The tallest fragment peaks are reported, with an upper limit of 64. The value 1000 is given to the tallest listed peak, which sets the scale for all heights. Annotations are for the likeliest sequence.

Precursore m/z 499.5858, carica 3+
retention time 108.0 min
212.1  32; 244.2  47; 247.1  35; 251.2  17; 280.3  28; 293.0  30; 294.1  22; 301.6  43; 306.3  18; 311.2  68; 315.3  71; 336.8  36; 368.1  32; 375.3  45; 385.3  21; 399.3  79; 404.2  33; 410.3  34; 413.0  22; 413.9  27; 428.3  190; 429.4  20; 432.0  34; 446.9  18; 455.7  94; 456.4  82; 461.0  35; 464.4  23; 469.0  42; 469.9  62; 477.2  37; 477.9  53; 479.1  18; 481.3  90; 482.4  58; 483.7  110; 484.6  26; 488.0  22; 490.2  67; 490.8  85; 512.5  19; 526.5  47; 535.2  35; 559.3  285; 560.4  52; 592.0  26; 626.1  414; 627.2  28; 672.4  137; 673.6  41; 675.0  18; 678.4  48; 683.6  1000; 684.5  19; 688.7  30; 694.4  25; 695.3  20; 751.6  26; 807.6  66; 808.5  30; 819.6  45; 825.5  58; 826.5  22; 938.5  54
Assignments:
mz,ion
244.2,y2
315.3,y3
428.3,y4
559.3,y5
672.4,y6
336.8,y6 2+
819.6,y7
626.1,y11 2+
683.6,y12 2+
456.4,y12 3+
247.1,b2
678.4,b6
825.5,b7
938.5,b8
469.9,b8 2+
429.4,y4 isotope
560.4,y5 isotope
673.6,y6 isotope
826.5,b7 isotope
Matches: {"MDGRSMFLMLAPK": "firm, 99%"}
Modifications: none; Calculated monoisotopic mass: 1495.7349 Da; Error: +0.4 ppm; Bond coverage: 8 of 12; Protein: Translation initiation factor IF-3 (infC, P55872); Observed mass: 1495.736 Da; Order not shown by the fragments: G3-M6, P12-K13

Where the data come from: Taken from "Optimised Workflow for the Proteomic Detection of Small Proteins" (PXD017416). Origin (species): Bacillus subtilis subsp. subtilis str. 168. Conditions of this sample: strain: 168 trp+; material: cells; extract: Lys-C digest; method: LTQ Orbitrap Elite, CID. The fragments were produced by CID. Fragments were measured at unit resolution, so match them within 0.5 m/z.